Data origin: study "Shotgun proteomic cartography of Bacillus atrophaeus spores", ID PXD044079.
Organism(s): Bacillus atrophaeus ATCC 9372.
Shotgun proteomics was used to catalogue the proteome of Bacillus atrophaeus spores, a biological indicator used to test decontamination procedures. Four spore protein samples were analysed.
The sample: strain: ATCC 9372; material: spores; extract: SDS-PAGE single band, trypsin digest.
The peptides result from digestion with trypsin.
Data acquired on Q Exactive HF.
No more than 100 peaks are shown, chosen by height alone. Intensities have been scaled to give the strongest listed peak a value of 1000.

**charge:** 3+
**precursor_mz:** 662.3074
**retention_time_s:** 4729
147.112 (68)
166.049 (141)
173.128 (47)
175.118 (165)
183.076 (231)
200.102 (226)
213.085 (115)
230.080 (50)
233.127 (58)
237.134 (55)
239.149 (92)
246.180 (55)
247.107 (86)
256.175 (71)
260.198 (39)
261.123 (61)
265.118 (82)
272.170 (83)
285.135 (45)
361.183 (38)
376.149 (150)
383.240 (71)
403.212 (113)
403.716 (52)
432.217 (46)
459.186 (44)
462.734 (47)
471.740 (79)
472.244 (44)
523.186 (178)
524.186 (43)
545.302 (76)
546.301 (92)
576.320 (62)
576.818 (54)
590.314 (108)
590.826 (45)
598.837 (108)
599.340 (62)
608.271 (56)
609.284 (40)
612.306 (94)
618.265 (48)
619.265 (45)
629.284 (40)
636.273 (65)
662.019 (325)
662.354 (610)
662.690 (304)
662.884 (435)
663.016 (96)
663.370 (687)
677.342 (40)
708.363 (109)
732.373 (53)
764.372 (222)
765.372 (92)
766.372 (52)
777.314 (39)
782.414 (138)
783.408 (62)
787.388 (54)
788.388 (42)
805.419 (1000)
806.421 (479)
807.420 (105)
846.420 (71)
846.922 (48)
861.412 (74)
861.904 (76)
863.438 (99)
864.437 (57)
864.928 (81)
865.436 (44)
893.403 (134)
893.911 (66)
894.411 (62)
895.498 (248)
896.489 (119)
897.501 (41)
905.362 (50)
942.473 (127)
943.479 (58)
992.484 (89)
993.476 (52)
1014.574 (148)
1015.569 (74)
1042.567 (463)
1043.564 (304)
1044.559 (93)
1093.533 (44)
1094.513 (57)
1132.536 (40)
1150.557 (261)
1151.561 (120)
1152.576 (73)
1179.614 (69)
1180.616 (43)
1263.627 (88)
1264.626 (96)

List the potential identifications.
AQPDYM(+15.99)LGTEVSMYHVK
Match confidence: 0.99

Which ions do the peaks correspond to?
{"147.112": "y1", "183.076": "b2-NH3", "200.102": "b2", "246.180": "y2", "376.149": "internal-PDY", "383.240": "y3", "523.186": "internal-PDYM(+15.99)", "524.186": "internal-PDYM(+15.99) iso1", "546.301": "y4", "677.342": "y5", "764.372": "y6", "765.372": "y6 iso1", "766.372": "y6 iso2", "846.420": "y7-NH3", "861.412": "y15-CH4SO(2+)", "863.438": "y7", "864.437": "y7 iso1", "865.436": "y7 iso2", "893.403": "y15(2+)", "893.911": "y15(2+) iso1", "894.411": "y15(2+) iso2", "992.484": "y8", "1093.533": "y9", "1132.536": "y10-H2O", "1150.557": "y10", "1151.561": "y10 iso1", "1263.627": "y11", "1264.626": "y11 iso1"}
Apparently also in the isolation window: VRPGSDGLLFHPYLAGER [z=3] - y1 175.118, b2 256.175, y3 361.183, y4 432.217, y5 545.302, b6 612.306, y6 708.363, b8 782.414, y7 805.419, b9 895.498, y8 942.473, b10 1042.567